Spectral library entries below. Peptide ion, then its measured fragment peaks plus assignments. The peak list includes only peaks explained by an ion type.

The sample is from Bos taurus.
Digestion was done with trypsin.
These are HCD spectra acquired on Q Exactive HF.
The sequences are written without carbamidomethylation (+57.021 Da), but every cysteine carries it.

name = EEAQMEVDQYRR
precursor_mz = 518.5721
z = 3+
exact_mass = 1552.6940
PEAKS
1) (175.119;34) (y1)
2) (231.097;15) (a2)
3) (241.082;17) (b2-H2O)
4) (311.674;31) (y4++)
5) (312.120;14) (b3-H2O)
6) (369.187;13) (y5++)
7) (418.723;28) (y6++)
8) (474.240;12) (y7-H2O++)
9) (483.244;46) (y7++)
10) (548.764;100) (y8++)
11) (604.279;53) (y9-NH3++)
12) (612.789;26) (y9++)
13) (648.311;65) (y10++)
Chance of being right: 99%

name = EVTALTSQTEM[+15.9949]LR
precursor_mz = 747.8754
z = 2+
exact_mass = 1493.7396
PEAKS
1) (175.119;11) (y1)
2) (201.123;33) (a2)
3) (229.118;18) (b2)
4) (312.156;31) (b3-H2O)
5) (383.193;47) (b4-H2O)
6) (401.205;18) (b4)
7) (665.328;18) (y5)
8) (684.353;14) (b7-H2O)
9) (793.385;24) (y6)
10) (816.425;20) (y7-CH4SO)
11) (880.419;63) (y7)
12) (917.467;33) (y8-CH4SO)
13) (981.470;100) (y8)
14) (1030.557;12) (y9-CH4SO)
15) (1094.555;42) (y9)
16) (1165.587;15) (y10)
17) (1266.628;22) (y11)
Chance of being right: 99%